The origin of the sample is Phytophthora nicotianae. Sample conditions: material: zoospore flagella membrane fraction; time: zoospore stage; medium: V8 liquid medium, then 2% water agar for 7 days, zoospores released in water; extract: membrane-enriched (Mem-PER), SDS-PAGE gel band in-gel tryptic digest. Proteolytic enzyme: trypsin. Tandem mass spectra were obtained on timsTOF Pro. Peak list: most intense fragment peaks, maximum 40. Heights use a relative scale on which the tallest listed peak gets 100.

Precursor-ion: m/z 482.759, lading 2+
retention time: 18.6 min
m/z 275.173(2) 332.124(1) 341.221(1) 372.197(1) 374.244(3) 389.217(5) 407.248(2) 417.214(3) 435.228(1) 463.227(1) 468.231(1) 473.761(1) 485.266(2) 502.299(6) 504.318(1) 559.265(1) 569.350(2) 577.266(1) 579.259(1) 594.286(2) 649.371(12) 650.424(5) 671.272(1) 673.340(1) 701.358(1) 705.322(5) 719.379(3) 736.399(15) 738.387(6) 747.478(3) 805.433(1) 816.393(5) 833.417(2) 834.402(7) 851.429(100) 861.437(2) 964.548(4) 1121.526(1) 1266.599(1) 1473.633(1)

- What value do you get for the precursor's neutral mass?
  Computed: 963.503 Da. Method: (m/z − 1.00728) × 2.

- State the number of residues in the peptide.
  The peptide is 8 residues long.

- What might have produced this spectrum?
  IN[Deamidated]SFLNQK, 0.99

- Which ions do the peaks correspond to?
  275.17 (y2); 389.22 (y3); 417.21 (y7-18(2+)); 435.23 (a4); 463.23 (b4); 473.76 (parent-18(2+)); 502.30 (y4); 649.37 (y5); 719.38 (y6-17); 736.40 (y6); 833.42 (y7-18); 834.40 (y7-17); 851.43 (y7)

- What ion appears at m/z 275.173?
  The peak at m/z 275.173 is assigned to y2, which represents the last 2 residues (QK), charge 1+.

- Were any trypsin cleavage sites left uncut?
  Zero.